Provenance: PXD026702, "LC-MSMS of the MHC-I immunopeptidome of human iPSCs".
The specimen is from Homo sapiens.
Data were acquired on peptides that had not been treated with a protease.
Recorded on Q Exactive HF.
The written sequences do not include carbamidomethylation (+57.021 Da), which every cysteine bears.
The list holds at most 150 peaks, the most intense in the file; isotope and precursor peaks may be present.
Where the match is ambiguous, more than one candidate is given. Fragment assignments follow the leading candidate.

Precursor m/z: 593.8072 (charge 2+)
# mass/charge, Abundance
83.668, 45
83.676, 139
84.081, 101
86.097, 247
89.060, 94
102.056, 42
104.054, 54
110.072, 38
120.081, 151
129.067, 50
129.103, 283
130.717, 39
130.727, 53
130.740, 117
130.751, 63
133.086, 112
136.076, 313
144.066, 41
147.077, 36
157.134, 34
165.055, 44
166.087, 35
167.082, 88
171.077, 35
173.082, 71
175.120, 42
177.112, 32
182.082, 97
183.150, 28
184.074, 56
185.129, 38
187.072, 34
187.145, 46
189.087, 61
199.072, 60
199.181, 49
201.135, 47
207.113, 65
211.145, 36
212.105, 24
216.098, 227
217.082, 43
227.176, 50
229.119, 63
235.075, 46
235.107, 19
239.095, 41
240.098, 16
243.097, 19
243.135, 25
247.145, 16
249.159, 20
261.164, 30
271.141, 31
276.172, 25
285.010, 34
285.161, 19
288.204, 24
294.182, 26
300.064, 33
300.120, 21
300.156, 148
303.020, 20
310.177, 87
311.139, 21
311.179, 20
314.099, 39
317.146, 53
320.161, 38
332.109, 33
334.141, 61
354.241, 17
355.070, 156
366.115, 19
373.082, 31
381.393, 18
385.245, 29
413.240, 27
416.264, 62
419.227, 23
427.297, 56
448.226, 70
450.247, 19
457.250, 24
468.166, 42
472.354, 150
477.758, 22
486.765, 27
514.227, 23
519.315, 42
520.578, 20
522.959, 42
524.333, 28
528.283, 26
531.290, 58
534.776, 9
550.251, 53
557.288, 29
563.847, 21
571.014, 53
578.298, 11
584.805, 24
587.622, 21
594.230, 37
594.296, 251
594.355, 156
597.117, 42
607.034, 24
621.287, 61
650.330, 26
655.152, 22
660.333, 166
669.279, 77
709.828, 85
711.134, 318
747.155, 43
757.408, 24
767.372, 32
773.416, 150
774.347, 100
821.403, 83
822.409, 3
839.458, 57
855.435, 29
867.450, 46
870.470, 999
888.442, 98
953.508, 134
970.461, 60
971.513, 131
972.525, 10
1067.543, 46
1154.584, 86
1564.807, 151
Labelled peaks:
m/z 86.097: Imm-L/I
m/z 102.056: Imm-E
m/z 175.120: y1
m/z 199.072: b2-17
m/z 216.098: b2
m/z 288.204: y2
m/z 300.120: b3-17
m/z 317.146: b3
m/z 416.264: y3
m/z 531.290: y4
m/z 534.776: y9-17^2+
m/z 584.805: p-18^2+
m/z 660.333: y5
m/z 773.416: y6
m/z 870.470: y7
m/z 953.508: y8-18
m/z 971.513: y8
m/z 972.525: y8 M+1
m/z 1067.543: y9-18
Hits:
* TNTPLEDQLR [almost certain]
Calculated mass: 1185.5990 Da
Intensity explained: 27%
Cleavages seen: 8 of 9
Taxon: Homo sapiens
Neutral mass: 1185.600 Da